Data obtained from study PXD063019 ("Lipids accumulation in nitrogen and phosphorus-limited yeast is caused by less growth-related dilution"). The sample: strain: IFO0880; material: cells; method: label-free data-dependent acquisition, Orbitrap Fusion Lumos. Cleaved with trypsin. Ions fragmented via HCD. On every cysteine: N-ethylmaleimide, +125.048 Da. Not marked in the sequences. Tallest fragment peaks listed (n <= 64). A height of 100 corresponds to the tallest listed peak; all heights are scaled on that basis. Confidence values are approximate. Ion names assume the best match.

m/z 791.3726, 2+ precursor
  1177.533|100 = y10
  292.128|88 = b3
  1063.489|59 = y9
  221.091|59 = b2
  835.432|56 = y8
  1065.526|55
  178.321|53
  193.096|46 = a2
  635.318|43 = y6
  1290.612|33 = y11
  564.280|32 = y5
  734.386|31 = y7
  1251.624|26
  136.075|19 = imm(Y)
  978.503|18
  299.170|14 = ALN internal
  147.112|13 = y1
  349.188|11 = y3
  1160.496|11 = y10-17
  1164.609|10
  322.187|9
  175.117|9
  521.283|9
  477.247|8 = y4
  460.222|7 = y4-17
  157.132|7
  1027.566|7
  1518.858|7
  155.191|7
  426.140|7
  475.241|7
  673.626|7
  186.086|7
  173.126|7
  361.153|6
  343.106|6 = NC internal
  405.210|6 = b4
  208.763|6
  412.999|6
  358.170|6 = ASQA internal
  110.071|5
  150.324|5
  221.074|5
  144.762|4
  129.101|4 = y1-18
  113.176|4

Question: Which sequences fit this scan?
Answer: GYALNCTVASQAMK
How sure: confident
Next best: none in contention

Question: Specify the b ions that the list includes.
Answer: b2, b3 and b4.

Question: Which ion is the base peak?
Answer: m/z 1177.533 represents y10, namely the last 10 residues (NCTVASQAMK), charge 1+.

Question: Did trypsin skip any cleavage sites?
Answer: None were missed.